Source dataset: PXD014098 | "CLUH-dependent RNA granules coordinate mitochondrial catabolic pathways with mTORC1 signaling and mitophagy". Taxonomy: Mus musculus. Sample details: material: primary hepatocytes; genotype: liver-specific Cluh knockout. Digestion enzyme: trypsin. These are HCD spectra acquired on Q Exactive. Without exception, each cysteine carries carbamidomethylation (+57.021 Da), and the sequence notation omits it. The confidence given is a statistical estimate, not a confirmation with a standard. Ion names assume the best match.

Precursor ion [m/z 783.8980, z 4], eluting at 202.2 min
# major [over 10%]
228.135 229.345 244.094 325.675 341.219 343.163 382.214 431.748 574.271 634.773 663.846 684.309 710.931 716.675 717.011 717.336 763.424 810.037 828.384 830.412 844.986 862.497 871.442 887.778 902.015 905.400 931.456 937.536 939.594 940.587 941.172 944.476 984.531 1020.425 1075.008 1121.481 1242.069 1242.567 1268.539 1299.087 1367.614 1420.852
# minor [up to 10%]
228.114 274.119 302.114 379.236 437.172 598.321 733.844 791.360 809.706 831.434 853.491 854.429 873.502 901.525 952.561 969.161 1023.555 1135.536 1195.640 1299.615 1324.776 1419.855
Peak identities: b2+ 228.14, y10+ 1268.54, y9+ 1121.48, b3+ 341.22, y11+ 1367.61, y8+ 1020.43, y24+++ 887.78, y10++ 634.77, y25+++ 931.46, int(VQD) 343.16, y7+ 905.40, y11++ 684.31, y4+ 574.27, y22+++ 830.41, y13++ 791.36, y12++ 733.84, y26+++ 969.16
Best hit: LNIMTAGSRGPLLVQDVVFTDEMAHFDR (90%)
PTMs: none; Molecular formula: C137H218N38O42S2; Precursor mass error: +3.1 ppm; Intensity explained: 41%; Bonds covered: 12 of 27; Protein match: Catalase (Cat, P24270); Taxon: Mus musculus; Measured neutral mass: 3131.563 Da; Residues whose order the peaks leave open: L1-N2, T5-A6, G7-Q15, E22-A24, H25-R28